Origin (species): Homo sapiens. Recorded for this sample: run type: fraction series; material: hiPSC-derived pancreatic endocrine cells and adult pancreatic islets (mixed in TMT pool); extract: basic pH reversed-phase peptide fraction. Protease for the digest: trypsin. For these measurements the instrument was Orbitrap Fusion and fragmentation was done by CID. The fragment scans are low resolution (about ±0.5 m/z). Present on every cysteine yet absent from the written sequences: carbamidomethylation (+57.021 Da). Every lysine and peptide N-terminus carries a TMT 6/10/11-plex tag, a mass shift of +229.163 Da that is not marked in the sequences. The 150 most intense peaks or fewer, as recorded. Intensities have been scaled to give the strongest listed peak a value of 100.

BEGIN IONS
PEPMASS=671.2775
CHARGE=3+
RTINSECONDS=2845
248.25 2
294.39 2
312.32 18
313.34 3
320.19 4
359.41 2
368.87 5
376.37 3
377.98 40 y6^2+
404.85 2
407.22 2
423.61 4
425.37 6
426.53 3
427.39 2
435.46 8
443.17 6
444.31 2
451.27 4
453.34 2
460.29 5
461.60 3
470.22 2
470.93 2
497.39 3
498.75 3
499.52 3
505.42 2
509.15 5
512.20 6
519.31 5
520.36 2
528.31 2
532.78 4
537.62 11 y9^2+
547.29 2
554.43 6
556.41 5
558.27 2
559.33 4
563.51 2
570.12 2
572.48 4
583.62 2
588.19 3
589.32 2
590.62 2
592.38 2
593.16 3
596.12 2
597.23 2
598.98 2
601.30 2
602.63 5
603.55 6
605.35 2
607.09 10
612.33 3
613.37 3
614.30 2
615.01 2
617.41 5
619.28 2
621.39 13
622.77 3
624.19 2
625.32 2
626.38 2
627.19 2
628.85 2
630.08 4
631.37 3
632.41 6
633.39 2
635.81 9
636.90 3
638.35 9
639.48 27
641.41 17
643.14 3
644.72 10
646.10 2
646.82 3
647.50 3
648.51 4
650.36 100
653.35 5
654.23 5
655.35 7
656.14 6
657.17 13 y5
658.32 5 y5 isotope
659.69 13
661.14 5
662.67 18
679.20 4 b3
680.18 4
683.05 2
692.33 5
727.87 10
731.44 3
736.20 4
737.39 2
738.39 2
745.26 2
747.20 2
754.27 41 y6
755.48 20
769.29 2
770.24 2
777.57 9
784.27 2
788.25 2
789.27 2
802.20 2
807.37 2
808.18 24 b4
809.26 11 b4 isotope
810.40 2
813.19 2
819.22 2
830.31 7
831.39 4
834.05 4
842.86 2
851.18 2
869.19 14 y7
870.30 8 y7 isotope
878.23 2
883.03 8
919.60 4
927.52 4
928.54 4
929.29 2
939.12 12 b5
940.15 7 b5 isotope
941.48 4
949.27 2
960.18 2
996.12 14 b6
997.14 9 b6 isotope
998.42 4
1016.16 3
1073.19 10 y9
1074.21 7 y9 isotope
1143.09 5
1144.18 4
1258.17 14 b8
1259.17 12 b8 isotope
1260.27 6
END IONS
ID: CECEMGFDPTEDHR
Estimated confidence: 99%
Close rivals: nothing close
PTMs: only the fixed ones
Chemical formula: C78[13C]4H123N22[15N]O30S3
Matched intensity: 28%
Backbone bonds with an ion: 7 of 13
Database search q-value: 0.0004
From protein: Fibrillin-3 (FBN3, Q75N90)
Protein positions: 1387-1400
Stretches of unproven order: C1-C3, T10-R14